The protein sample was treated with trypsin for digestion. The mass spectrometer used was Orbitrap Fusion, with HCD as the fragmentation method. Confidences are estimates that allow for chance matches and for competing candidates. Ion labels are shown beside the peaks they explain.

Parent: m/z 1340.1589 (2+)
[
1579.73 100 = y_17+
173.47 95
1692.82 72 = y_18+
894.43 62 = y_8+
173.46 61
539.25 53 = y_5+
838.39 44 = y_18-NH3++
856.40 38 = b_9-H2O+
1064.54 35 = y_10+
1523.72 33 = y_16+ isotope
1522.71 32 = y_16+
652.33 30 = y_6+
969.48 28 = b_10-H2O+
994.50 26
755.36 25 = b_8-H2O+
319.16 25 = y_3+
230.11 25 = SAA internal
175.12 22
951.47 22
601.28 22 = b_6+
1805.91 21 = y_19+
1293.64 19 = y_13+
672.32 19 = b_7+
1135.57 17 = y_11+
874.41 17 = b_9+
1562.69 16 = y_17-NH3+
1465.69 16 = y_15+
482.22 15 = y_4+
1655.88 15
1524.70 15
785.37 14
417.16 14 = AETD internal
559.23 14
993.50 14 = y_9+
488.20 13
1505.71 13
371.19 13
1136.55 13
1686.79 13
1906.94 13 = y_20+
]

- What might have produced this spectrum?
  ALAETDATTIIGGGDSAAAVNQLGYGDK
Estimated confidence: 0.99
Also possible: nothing close

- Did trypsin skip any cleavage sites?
  No.

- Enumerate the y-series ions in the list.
  y3, y4, y5, y6, y8, y9, y10, y11, y13, y15, y16, y17, y18, y19 and y20.

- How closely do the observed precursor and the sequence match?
  From the calculated m/z, 1340.1590, an error of -0.1 ppm follows.

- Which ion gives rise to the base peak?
  That's y_17+ at m/z 1579.73, in other words the last 17 residues (GGGDSAAAVNQLGYGDK), charge 1+.